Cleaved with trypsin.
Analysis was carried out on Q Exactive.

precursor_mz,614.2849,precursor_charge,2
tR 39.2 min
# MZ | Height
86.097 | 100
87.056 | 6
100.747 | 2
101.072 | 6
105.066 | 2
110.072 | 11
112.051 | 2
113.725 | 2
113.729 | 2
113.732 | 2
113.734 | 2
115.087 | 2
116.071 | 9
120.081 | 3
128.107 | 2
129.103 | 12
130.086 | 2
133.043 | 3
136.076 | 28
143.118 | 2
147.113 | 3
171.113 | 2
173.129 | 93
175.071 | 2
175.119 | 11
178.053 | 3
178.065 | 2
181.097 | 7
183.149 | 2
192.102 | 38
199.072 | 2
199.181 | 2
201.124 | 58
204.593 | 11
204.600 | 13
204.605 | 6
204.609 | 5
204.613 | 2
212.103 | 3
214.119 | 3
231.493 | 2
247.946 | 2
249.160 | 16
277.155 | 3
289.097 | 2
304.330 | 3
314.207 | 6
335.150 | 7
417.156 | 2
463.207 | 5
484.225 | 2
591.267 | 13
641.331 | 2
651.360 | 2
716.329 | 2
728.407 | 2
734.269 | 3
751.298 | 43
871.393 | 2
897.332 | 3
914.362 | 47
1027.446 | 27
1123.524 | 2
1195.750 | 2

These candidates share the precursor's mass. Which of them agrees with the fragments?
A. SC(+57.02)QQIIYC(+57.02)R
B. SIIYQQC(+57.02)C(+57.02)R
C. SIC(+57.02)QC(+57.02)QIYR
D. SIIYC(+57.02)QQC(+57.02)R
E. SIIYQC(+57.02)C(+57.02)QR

Answer: D (SIIYC(+57.02)QQC(+57.02)R).

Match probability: 99%
Assignments: 175.119 -> y1 | 335.150 -> y2 | 463.207 -> y3 | 591.267 -> y4 | 751.298 -> y5 | 914.362 -> y6 | 1027.446 -> y7 | 201.124 -> b2 | 314.207 -> b3 | 734.269 -> y5-NH3 | 897.332 -> y6-NH3 | 173.129 -> a2 | 249.160 -> IY-CO internal | 277.155 -> IY internal | 289.097 -> C(+57.02)Q internal | 417.156 -> C(+57.02)QQ internal | 86.097 -> imm L/I | 101.072 -> imm Q | 133.043 -> imm C(cam) | 136.076 -> imm Y